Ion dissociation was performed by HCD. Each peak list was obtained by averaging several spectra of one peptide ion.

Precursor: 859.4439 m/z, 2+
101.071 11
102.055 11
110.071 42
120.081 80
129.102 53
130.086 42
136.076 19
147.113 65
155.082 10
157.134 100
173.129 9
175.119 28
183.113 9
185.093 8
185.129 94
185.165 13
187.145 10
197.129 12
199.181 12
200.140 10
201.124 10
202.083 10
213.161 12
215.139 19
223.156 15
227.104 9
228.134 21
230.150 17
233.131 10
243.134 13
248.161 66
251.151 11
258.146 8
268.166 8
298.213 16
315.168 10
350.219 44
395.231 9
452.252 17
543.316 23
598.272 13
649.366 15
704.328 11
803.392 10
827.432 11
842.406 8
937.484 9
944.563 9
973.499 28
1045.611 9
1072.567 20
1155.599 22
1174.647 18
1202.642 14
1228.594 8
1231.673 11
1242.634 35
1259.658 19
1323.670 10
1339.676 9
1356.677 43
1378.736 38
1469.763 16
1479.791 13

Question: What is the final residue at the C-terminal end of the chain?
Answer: Lysine (K)

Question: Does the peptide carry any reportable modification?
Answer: Yes, this peptide carries oxidation on M6 and a sodium ion in place of a proton on E12.

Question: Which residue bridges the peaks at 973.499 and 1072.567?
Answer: For a gap of 99.068, the match is valine (V), with residue mass 99.068.

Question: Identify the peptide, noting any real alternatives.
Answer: ALLNSM(+15.99)VIGVTEGFTK, carrying a sodium ion in place of a proton (+21.982 Da) at an undetermined site
Probability: 0.99

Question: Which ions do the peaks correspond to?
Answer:
mz,ion
157.134,a2
185.129,b2
120.081,immonium F
248.161,y2
147.113,y1
129.102,y1-H2O
1356.677,y13-CH4SO
130.086,y1-NH3
1242.634,y12-CH4SO
973.499,y9
1155.599,y11-CH4SO
228.134,internal LN
1072.567,y10
1259.658,b13-CH4SO
452.252,y4
230.150,y2-H2O
1469.763,y14-CH4SO
298.213,b3
1202.642,b12-CH4SO
185.165,internal VI-CO
213.161,internal VI
704.328,y6
1323.670,b13
315.168,internal LNS
201.124,internal VT
803.392,y7
200.140,internal LN-CO
202.083,internal NS
395.231,y3
183.113,internal VT-H2O
173.129,internal VT-CO
258.146,internal GVT
842.406,y8-H2O

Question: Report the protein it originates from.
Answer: Large ribosomal subunit protein uL6 (rplF, P0AG55), residues 70 to 85.

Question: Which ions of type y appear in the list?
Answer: y1, y2, y3, y4, y6, y7, y9 and y10.